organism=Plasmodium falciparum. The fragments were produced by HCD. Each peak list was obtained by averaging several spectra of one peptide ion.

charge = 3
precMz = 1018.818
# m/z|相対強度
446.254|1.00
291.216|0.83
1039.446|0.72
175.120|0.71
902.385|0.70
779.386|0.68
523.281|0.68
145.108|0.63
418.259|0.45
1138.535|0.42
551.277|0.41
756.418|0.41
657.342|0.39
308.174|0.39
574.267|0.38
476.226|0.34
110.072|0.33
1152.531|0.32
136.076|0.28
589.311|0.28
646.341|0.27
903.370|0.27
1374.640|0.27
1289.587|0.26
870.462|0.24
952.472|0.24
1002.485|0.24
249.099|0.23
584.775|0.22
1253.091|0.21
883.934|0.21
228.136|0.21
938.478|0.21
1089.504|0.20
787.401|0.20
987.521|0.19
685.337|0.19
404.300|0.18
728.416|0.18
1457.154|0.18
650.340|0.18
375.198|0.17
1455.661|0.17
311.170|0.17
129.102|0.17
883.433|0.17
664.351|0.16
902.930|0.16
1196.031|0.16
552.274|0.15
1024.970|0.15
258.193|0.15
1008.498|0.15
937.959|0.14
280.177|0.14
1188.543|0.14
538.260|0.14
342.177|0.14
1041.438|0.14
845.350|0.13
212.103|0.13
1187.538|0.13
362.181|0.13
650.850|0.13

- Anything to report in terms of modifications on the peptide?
  Yes, the peptide carries an iTRAQ 4-plex tag on the N-terminus, an iTRAQ 4-plex tag on K10 and carbamidomethylation on C17.

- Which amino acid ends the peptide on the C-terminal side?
  The residue is arginine (R).

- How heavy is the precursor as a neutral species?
  By the relation M = (m/z − 1.00728) × 3, M is 3053.432 Da.

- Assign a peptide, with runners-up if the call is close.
  (+144.10)-YGWLDVENEK(+144.10)NEHLHGC(+57.02)FYAER
Reliability: almost certain

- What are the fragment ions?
  1039.446: y(8), 175.120: y(1), 902.385: y(7), 779.386: b(5), 523.281: a(3), 145.108: tag ion, 1138.535: y(17)++, 551.277: b(3), 308.174: b(1), 110.072: H immonium, 1152.531: y(9), 136.076: Y immonium, 646.341: b(4)-H2O, 1289.587: y(10), 883.934: b(12)++ isotope, 685.337: y(5), 375.198: y(3), 883.433: b(12)++, 664.351: b(4), 902.930: y(13)++, 1196.031: y(18)++, 552.274: b(3) isotope, 1008.498: b(14)++, 280.177: a(1), 538.260: y(4), 845.350: y(6), 1187.538: y(18)-NH3++

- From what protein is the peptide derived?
  Dipeptidyl aminopeptidase 1 (DPAP1, Q8IIJ9), residues 186 to 207.

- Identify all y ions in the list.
  y1, y3, y4, y5, y6, y7, y8, y9, y10, y13, y17 and y18.

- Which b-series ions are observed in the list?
  b1, b3, b4, b5, b12 and b14.